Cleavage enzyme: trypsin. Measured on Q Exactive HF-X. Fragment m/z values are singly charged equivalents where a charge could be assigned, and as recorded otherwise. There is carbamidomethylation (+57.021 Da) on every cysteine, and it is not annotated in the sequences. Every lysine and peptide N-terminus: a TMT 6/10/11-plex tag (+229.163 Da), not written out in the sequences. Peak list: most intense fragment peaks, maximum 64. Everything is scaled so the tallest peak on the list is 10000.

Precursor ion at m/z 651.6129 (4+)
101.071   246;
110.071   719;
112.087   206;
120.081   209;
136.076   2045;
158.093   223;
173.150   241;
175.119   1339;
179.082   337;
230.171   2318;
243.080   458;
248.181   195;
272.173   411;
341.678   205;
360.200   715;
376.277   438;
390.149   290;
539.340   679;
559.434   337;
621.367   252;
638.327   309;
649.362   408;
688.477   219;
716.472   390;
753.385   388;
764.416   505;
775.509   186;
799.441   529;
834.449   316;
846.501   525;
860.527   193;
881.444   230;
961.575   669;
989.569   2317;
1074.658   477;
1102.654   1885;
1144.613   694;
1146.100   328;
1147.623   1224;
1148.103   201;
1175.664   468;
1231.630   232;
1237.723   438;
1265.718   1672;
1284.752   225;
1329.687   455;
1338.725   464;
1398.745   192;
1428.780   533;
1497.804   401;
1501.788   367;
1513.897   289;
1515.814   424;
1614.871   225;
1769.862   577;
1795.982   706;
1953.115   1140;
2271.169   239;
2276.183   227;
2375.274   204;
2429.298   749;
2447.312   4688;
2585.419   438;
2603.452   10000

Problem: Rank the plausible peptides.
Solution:
1) KESGELYYSIEKEGQR: 99%

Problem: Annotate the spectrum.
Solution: 175.119: y1; 360.200: y3; 846.501: y5; 1175.664: y8; 1338.725: y9; 1501.788: y10; 1614.871: y11; 716.472: b2; 860.527: b4; 989.569: b5; 1102.654: b6; 1265.718: b7; 1428.780: b8; 1515.814: b9; 158.093: y1-NH3; 1497.804: b9-H2O; 559.434: a1; 688.477: a2; 775.509: a3; 961.575: a5; 1074.658: a6; 1237.723: a7; 101.071: imm Q; 112.087: imm R-NH3; 136.076: imm Y; 230.171: whole tag

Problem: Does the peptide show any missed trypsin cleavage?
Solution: Missed sites: 2, after K1 and K12.

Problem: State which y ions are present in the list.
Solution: y1, y3, y5, y8, y9, y10 and y11.

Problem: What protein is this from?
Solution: TP53-binding protein 1 (TP53BP1, Q12888), residues 1563 to 1578.

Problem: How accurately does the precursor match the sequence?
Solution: Using the theoretical m/z of 651.6126, one obtains an error of +0.5 ppm.